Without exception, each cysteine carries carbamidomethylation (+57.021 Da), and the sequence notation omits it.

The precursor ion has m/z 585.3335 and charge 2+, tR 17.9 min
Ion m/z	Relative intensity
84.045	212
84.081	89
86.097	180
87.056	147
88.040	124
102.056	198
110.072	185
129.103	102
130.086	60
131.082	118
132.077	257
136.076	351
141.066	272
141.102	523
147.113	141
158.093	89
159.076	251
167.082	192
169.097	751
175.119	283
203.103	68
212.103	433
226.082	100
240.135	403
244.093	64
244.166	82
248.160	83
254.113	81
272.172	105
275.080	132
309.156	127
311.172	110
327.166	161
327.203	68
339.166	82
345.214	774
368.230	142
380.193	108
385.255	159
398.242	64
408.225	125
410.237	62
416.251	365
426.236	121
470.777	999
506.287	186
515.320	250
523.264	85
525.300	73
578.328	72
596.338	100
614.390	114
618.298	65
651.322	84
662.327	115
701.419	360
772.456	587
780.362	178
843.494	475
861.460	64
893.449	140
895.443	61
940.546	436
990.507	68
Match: ASAPAASVVAPTK (99%)
PTMs: none; Molecular formula: C51H88N14O17; Theoretical neutral mass: 1168.6452 Da; Precursor error: +6.2 ppm; Backbone bonds with an ion: 11 of 12; Observed mass: 1168.652 Da; Stretches of unproven order: A1-S2
Annotation:
147.11,y1
248.16,y2
345.21,y3
416.25,y4
515.32,y5
614.39,y6
701.42,y7
772.46,y8
843.49,y9
940.55,y10
470.78,y10²⁺
159.08,b2
327.17,b4
129.10,y1-H2O
130.09,y1-NH3
327.20,y3-H2O
398.24,y4-H2O
141.07,b2-H2O
212.10,b3-H2O
309.16,b4-H2O
380.19,b5-H2O
131.08,a2
141.10,internal AP-CO
169.10,internal AP
240.14,internal APA
311.17,internal APAA
426.24,internal PAASV
525.30,internal PAASVV
84.08,K-NH3 immonium

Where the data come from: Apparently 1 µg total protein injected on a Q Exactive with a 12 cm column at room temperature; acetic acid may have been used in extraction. Proteolysis was carried out with trypsin. Tandem mass spectra were obtained by HCD.